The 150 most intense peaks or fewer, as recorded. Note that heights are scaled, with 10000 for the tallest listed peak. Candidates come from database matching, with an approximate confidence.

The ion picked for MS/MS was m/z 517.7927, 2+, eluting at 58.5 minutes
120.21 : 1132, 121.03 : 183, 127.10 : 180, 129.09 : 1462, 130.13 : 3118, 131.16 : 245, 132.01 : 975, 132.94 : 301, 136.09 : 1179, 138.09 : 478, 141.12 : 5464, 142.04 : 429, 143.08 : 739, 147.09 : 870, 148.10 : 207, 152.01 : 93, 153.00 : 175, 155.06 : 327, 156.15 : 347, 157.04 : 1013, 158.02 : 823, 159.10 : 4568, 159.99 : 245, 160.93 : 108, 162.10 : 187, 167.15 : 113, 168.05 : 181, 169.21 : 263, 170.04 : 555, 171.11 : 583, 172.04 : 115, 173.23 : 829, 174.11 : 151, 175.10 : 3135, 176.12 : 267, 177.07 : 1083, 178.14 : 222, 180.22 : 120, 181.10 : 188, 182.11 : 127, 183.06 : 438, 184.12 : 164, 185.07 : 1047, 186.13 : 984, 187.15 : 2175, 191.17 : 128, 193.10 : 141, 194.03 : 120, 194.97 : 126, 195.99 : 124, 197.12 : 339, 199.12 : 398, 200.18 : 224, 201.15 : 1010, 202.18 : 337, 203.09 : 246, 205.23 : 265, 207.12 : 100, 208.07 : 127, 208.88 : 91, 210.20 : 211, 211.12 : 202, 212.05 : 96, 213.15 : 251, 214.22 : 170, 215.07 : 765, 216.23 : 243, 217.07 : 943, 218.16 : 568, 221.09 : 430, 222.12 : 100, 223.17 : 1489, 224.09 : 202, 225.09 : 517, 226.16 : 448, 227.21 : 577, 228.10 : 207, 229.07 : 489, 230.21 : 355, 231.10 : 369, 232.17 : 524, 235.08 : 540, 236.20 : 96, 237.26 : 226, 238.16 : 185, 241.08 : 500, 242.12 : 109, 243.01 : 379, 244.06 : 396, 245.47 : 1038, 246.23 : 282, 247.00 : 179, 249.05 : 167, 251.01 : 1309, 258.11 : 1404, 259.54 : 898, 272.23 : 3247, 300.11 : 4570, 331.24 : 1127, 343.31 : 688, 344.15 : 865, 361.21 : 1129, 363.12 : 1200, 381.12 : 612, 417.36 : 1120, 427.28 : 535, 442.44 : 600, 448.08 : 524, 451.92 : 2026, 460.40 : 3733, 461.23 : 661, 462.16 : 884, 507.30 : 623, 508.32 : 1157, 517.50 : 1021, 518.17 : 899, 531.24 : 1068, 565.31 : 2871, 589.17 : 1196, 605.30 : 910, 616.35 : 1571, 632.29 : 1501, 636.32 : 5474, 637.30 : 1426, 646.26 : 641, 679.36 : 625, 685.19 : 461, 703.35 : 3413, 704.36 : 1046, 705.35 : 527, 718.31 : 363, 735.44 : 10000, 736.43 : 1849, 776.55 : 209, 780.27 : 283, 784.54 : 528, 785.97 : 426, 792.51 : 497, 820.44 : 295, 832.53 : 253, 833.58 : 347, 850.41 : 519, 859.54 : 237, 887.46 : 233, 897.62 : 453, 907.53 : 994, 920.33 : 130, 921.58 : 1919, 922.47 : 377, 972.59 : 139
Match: IWVAGYAVR, probability 98%
PTMs: none
Intensity explained: 33%
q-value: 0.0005
From protein: Carbamoyl phosphate synthase small chain (carA, I7G8A7)
Location: 84-92
Observed mass: 1033.571 Da
Ion assignments:
136.09  Y immonium
157.04  y1-18
159.10  W immonium
175.10  y1
272.23  a2
300.11  b2
508.32  y4
565.31  y5
636.32  y6
637.30  y6 13C
735.44  y7
736.43  y7 13C
921.58  y8
922.47  y8 13C

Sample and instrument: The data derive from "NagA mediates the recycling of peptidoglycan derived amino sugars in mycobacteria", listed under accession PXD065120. The sample was obtained from Mycolicibacterium smegmatis. Sample details: material: whole cells; medium: Middlebrook 7H9; time: mid-exponential phase (OD600 0.8); genotype: nagA deletion mutant. Protease for the digest: trypsin. Acquired on Orbitrap Fusion. Fragments were measured at unit resolution, so match them within 0.5 m/z.